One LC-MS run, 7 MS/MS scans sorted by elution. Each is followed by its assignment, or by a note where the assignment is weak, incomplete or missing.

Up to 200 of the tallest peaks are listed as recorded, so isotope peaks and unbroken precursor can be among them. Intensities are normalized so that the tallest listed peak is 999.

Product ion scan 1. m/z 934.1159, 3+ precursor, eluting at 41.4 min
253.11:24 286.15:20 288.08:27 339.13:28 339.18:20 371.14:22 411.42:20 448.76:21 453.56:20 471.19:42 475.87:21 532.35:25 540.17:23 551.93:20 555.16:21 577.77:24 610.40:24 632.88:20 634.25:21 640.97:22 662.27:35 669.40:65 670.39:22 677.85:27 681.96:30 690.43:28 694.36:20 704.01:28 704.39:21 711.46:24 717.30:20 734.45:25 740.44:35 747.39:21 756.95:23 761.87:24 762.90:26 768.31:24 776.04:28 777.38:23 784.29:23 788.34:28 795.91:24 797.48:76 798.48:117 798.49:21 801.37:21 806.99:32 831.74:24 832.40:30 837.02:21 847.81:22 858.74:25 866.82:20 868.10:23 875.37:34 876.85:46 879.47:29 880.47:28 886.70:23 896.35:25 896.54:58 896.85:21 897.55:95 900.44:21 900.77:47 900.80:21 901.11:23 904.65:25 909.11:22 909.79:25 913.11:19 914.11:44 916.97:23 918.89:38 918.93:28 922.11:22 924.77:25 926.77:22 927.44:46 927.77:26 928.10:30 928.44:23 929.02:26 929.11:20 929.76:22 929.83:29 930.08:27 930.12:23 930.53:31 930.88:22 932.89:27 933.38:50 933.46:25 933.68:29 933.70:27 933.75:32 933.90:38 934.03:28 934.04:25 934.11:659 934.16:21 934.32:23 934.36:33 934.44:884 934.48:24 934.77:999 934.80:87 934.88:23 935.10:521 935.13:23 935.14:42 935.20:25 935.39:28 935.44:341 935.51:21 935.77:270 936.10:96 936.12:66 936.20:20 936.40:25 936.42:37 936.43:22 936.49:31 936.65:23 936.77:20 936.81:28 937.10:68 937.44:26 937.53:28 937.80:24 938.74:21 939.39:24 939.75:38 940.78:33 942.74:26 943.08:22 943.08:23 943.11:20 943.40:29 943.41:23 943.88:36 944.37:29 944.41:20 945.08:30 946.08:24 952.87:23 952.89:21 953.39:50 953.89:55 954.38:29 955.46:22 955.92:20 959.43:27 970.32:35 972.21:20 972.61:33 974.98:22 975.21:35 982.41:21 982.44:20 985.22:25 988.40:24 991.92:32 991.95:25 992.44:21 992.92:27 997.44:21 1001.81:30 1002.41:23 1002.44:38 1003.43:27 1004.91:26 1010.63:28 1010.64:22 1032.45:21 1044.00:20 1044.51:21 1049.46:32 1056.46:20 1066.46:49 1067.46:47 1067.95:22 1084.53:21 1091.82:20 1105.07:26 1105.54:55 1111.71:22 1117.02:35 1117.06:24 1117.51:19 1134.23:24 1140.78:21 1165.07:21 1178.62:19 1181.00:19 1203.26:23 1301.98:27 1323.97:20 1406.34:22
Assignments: none made
Interpretation: unidentified

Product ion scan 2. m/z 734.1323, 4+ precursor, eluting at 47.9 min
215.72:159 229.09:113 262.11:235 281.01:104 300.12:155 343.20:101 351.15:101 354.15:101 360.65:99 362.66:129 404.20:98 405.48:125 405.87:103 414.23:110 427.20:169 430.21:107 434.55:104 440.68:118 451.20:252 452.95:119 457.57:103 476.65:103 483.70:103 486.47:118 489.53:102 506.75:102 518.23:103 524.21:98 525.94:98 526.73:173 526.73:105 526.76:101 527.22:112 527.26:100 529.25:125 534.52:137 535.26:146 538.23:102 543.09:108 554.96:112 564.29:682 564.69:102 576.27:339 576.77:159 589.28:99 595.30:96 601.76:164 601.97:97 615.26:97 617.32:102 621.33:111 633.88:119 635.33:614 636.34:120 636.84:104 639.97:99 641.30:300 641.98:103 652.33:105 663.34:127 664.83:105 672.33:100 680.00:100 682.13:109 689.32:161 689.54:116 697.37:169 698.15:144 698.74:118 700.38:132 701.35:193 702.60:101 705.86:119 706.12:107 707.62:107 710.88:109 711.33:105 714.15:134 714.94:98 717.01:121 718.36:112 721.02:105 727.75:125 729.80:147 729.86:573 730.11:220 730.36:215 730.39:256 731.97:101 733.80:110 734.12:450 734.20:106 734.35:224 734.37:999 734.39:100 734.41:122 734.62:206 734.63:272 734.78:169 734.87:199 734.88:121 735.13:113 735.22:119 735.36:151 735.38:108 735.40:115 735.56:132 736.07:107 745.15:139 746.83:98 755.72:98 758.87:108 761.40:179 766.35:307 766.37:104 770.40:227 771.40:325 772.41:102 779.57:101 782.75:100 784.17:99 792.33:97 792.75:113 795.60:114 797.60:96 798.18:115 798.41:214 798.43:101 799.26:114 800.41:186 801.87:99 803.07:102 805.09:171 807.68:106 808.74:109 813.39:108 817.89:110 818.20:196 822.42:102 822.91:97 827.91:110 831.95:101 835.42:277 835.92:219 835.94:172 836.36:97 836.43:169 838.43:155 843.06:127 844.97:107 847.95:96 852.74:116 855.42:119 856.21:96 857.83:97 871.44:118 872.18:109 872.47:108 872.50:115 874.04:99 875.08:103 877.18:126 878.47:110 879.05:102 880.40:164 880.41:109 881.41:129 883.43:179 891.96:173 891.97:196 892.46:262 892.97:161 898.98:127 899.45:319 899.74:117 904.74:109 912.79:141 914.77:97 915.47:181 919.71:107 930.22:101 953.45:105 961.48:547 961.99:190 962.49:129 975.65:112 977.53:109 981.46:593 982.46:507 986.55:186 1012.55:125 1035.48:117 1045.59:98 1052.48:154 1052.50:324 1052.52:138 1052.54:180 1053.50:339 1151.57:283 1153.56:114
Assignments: y2 +DK = 262.11 | y4 +FD = 524.21 | y5 +K[GG] = 766.35 | y6 +N = 880.40 | y7 +T = 981.46 | y8 +A = 1052.50 | y9 +V = 1151.57 | y15(2+) = 961.48 | y15(3+) = 641.30 | b4 = 451.20 | b5 +L = 564.29 | b6 +A = 635.33 | b7 +Y = 798.41 | b8 +T = 899.45 | b9 +L = 1012.55 | b14(2+) = 835.42 | b15(2+) +I = 892.46 | prec-H2O(4+) = 729.86 | b6+i = 636.34
Interpretation: EHALLAYTLGVK[GG]QMIVATNK[GG]FDDK
Estimated confidence: 90%
Bonds covered: 14 of 23

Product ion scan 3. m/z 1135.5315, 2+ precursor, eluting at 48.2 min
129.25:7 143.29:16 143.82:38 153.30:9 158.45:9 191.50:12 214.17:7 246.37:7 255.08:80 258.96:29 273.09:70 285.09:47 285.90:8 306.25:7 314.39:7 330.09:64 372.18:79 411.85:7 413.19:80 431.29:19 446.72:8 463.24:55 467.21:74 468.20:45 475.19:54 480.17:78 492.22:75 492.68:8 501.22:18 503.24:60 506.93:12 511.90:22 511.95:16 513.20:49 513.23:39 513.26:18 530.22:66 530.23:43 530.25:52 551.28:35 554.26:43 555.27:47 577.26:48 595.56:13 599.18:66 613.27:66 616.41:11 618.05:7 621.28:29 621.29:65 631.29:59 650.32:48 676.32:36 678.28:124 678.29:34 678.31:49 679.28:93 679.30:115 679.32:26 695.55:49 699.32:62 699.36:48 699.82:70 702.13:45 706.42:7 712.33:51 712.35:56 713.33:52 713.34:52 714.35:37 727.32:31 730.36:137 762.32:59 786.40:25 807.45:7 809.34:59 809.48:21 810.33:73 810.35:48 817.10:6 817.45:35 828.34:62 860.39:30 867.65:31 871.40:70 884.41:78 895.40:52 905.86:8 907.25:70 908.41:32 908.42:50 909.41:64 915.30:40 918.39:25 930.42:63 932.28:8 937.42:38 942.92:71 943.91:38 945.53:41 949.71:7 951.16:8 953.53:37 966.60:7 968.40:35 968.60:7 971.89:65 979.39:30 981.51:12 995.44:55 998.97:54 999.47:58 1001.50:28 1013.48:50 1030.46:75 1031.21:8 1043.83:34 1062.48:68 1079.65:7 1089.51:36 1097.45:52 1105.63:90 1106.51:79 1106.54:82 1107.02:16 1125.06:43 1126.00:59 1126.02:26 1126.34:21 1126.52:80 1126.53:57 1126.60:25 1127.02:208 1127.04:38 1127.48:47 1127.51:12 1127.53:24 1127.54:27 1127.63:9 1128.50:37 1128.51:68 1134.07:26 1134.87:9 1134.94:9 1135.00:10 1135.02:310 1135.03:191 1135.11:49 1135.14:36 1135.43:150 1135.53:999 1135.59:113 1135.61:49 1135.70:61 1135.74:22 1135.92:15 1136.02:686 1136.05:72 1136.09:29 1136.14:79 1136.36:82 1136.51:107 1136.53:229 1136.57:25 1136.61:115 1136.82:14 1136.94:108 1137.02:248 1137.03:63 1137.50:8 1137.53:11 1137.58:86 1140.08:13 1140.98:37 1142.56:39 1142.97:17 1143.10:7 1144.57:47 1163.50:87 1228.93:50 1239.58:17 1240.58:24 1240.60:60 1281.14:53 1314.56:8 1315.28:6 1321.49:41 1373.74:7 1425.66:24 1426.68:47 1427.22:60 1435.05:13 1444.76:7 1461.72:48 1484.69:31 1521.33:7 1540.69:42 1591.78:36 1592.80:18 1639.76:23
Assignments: y2 +VK = 246.37 | y4 +DM = 492.22 | y5 +E = 621.29 | y6 +G = 678.28 | y7 +M = 809.34 | y11 = 1239.58 | y17(2+) = 905.86 | y18(2+) +S = 949.71 | y19(2+) +V = 998.97 | b3 +GTN = 273.09 | b4 +V = 372.18 | b6 +SA = 530.22 | b7 +T = 631.29 | b8 +V = 730.36 | b11 +DGQ = 1030.46 | b16 = 1591.78 | y4-NH3 = 475.19 | b3-H2O = 255.08 | b6-NH3 = 513.20 | b7-H2O = 613.27 | b8-H2O = 712.35 | b9-NH3 = 828.34 | b10-H2O = 884.41 | b11-NH3 = 1013.48 | a5 = 431.29 | a9 = 817.45 | prec-H2O(2+) = 1126.00 | b16+i = 1592.80
Interpretation: GTNVSATVDGQLSMVMGEDMVK selected as M+1
Estimated confidence: 55%
Next best: GTNVSATVDGQ[Deamidated]LSMVMGEDMVK, 15%
Either deamidation, or the instrument picked a heavier isotope.

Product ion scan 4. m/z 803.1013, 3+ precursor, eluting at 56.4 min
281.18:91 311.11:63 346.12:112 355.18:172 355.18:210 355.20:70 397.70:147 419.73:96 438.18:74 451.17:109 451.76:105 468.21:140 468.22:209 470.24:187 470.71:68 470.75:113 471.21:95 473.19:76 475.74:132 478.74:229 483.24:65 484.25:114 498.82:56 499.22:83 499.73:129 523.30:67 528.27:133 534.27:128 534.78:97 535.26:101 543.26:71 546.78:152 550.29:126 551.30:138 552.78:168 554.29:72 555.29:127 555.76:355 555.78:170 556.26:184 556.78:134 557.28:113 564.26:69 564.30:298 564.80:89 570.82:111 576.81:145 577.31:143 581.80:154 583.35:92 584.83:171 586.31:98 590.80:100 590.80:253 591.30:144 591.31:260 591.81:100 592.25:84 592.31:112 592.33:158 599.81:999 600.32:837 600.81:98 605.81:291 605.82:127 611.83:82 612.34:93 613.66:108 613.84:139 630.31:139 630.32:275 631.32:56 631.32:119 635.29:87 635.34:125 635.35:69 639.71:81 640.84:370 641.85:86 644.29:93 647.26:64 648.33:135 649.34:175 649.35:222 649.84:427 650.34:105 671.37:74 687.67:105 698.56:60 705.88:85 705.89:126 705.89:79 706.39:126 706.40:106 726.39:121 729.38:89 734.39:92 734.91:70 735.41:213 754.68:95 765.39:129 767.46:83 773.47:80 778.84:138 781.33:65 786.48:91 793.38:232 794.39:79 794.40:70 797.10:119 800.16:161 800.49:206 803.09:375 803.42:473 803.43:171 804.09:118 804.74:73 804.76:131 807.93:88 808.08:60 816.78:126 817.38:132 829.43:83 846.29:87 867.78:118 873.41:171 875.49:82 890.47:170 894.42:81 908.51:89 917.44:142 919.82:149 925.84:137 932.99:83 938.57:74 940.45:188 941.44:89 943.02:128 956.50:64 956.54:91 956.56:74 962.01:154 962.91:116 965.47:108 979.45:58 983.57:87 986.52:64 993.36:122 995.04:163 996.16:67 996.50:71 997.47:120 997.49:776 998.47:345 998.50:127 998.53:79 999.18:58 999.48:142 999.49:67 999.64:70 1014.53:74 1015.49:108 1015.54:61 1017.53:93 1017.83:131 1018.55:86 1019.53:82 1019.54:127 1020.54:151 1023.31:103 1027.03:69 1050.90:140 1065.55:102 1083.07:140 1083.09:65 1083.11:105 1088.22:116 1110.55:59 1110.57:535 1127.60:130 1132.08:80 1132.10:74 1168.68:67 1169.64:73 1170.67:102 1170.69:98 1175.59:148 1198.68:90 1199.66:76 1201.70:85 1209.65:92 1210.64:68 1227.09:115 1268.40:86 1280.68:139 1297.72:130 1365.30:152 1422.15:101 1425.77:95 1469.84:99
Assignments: y3 +HAK = 355.18 | y4 +Q = 483.24 | y5 +F = 630.32 | y6 +Y = 793.38 | y7 +F = 940.45 | y7(2+) = 470.71 | y8 +G = 997.49 | y9 +L = 1110.57 | y10 +V = 1209.65 | y11 +A = 1280.68 | y11(2+) = 640.84 | y16(2+) = 932.99 | y19(2+) +KN[Deamidated]G = 1083.07 | b5 = 543.26 | b9 = 1014.53 | b10 +I = 1127.60 | b10(2+) = 564.30 | b11 +A = 1198.68 | b11(2+) = 599.81 | b12 +V = 1297.72 | b12(2+) = 649.84 | b13(2+) +L = 705.89 | b14(2+) +G = 734.39 | b15(2+) +F = 807.93 | b18(2+) +YFQ = 1027.03 | y5-H2O = 612.34 | y8-H2O = 979.45 | b4-H2O = 468.22 | b9-H2O = 996.50 | a6 = 671.37 | a9 = 986.52 | y5+i = 631.32 | y7+i = 941.44 | y8+i = 998.47 | b11+i = 1199.66 | y10+i = 1210.64
Interpretation: ELKN[Deamidated]GRLAMIAVLGFYFQHAK
Estimated confidence: 70%

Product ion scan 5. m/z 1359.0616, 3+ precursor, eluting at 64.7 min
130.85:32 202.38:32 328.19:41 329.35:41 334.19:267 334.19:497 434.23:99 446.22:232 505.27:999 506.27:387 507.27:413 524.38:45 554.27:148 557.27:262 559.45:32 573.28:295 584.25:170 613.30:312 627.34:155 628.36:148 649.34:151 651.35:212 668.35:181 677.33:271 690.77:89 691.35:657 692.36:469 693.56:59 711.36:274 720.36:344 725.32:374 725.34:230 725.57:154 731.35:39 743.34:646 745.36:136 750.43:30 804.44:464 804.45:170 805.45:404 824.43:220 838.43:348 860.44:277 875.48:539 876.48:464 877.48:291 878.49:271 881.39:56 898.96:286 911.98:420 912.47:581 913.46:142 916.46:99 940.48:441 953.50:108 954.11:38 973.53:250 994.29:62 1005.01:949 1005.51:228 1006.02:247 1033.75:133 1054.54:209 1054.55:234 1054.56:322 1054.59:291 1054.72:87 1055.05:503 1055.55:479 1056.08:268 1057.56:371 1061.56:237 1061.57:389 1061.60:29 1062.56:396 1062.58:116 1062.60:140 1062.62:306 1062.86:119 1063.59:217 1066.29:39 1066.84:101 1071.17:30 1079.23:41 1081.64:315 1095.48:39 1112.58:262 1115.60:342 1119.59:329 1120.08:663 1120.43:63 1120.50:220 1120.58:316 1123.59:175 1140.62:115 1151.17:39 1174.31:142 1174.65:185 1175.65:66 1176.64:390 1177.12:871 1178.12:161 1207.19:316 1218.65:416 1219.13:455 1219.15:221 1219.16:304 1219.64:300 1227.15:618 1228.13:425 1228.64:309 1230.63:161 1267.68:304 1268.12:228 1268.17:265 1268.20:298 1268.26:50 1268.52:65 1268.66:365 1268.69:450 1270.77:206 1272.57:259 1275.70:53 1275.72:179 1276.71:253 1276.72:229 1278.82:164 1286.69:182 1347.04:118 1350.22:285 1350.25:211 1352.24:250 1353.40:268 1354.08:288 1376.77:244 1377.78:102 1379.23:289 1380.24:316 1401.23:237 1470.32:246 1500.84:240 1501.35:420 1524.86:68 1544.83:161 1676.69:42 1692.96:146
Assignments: y4 = 434.23 | y5 +A = 505.27 | y6 +W = 691.35 | y7 +L = 804.44 | y8 +A = 875.48 | y9 +W = 1061.57 | y10 +I = 1174.65 | y11 +T = 1275.72 | y12 +T = 1376.77 | b6 = 573.28 | b8 +GL = 743.34 | b10 +PL = 953.50 | b12 +GI = 1123.59 | b18(2+) = 912.47 | b19(2+) +W = 1005.01 | b20(2+) +V = 1055.05 | b21(2+) +M = 1120.08 | b22(2+) +L = 1176.64 | b23(2+) +T = 1227.15 | b24(2+) +V = 1276.71 | b25(2+) +F = 1350.22 | b26(2+) +T = 1401.23 | b31(2+) = 1692.96 | b16-H2O = 1544.83 | b24-H2O(2+) = 1267.68 | b8-H2O or b15(2+) = 725.32 | y5+i = 506.27 | y10+i = 1175.65 | y12+i = 1377.78
Interpretation: LN[Deamidated]GEGTGLPLGINDPILFWVMLTVFTTIWALWATSVK
Estimated confidence: 85%
Bonds covered: 20 of 36
Protein match: PSII 6.1 kDa protein (psbW, D8VER0)
Location: 54-90

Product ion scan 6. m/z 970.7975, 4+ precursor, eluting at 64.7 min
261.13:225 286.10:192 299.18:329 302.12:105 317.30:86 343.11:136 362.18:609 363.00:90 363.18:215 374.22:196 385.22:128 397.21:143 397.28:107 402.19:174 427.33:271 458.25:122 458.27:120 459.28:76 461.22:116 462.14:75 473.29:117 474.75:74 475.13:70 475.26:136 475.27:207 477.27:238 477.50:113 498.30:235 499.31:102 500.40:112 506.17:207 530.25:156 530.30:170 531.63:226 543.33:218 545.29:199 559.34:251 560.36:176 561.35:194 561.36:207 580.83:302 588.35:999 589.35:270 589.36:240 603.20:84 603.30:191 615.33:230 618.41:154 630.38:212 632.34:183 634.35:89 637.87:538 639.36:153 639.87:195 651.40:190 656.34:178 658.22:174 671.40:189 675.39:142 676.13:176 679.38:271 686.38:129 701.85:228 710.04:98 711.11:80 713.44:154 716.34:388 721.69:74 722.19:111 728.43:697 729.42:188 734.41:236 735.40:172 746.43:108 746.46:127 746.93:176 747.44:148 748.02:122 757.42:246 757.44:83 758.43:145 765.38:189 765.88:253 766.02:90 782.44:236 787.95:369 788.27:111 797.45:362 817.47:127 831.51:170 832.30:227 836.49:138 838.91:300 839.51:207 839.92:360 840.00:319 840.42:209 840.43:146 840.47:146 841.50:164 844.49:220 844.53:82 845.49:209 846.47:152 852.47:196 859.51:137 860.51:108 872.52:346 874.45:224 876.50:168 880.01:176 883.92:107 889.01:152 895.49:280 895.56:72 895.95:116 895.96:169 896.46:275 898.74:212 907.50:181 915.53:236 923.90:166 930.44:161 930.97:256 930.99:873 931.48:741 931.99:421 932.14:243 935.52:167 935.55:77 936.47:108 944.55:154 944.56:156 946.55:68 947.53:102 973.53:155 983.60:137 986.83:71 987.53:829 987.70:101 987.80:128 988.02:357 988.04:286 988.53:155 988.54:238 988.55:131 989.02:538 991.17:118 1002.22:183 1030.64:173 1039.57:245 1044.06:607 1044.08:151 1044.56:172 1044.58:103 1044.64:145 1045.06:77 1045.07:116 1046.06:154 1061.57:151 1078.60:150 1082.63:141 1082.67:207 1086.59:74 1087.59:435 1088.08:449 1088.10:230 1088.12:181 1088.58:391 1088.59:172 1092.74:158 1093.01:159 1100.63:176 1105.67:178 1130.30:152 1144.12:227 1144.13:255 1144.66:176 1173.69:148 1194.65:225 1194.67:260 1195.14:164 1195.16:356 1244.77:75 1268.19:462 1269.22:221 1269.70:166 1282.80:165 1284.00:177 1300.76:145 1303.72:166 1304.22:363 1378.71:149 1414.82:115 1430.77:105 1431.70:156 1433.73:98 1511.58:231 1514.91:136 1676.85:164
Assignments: y6 = 632.34 | y7 +D = 747.44 | y9 +WK = 1061.57 | y12 +PWS = 1431.70 | y12(2+) = 716.34 | y16(2+) = 931.48 | y17(2+) +I = 988.02 | y19(2+) +SL = 1088.08 | y20(2+) +L = 1144.66 | y21(2+) +T = 1195.16 | y21(3+) = 797.45 | y23(2+) +AF = 1304.22 | y27(2+) = 1511.58 | b3 +TLF = 362.18 | b4 +L = 475.27 | b5 +I = 588.35 | b6 +S = 675.39 | b7 +A = 746.46 | b8 +I = 859.51 | b7-H2O = 728.43 | y18(2+) or y9-NH3 = 1044.56 | b3+i = 363.00 | b5+i = 589.35 | b7-H2O+i = 729.42
Interpretation: TLFLISAITSLLAFTLSLIAIFVPWSWKDTAVGQ[Deamidated]R
Estimated confidence: 80%
Next best: TLFLISAITSLLAFTLSLIAIFVPWSWKDTAVGQR selected as M+1, 5%
Either deamidation, or the instrument picked a heavier isotope.

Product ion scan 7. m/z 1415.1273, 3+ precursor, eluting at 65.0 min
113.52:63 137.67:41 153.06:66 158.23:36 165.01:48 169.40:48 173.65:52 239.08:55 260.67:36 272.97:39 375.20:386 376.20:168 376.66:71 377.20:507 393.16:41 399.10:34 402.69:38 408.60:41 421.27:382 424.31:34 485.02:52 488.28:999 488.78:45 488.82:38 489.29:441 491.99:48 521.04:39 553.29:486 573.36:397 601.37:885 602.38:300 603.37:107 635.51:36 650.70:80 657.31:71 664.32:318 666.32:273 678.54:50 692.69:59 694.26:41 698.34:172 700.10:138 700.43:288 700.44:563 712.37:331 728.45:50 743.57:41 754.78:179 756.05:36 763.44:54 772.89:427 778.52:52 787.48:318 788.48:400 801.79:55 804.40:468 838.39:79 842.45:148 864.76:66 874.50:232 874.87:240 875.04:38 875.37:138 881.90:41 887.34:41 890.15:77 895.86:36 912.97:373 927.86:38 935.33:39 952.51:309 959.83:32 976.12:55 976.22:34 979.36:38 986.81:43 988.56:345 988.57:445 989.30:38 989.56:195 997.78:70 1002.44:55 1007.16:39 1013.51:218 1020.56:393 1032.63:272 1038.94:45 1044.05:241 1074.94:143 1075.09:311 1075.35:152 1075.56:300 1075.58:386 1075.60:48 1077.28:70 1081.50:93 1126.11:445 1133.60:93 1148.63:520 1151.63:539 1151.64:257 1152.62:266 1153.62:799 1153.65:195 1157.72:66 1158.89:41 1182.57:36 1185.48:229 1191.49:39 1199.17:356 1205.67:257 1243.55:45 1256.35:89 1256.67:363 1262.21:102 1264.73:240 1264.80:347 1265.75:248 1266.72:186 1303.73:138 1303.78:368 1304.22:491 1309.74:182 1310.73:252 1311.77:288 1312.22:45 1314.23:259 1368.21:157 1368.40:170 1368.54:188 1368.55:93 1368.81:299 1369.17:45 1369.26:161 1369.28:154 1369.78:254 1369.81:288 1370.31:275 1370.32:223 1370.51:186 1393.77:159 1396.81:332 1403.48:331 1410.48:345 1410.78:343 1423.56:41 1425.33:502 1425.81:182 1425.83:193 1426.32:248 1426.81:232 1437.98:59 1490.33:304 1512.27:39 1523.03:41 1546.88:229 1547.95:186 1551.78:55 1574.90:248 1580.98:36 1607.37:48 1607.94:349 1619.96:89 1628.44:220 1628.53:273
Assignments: y3 +DIK = 375.20 | y4 +L = 488.28 | y5 +I = 601.37 | y6 +V = 700.44 | y7 +S = 787.48 | y8 +S = 874.50 | y9 +N = 988.57 | y10 +Y = 1151.63 | y11 +I = 1264.80 | y12 +E = 1393.77 | y14 +IL = 1619.96 | b5 = 553.29 | b10 = 952.51 | b13 +MLI = 1309.74 | b20(2+) = 1075.58 | b21(2+) +F = 1148.63 | b25(2+) = 1368.81 | b26(2+) +L = 1425.33 | y10-H2O = 1133.60 | y5+i = 602.38 | y11+i = 1265.75
Interpretation: VLPGWGTAGIMLIFM[Oxidation]TLFAIFLTIILEIYNSSVILDIK selected as M+1
Estimated confidence: 85%
Bonds covered: 17 of 37
Protein match: Photosystem II reaction center protein H (psbH, P31555)
Location: 33-70

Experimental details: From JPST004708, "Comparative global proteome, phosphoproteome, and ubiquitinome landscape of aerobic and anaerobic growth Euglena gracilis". The sample analysed here came from Euglena gracilis. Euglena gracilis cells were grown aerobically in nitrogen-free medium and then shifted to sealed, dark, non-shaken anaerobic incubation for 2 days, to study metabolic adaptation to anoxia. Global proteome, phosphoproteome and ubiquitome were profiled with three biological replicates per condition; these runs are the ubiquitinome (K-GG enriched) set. Cleavage enzyme: trypsin. The fragment scans are low resolution (about ±0.5 m/z).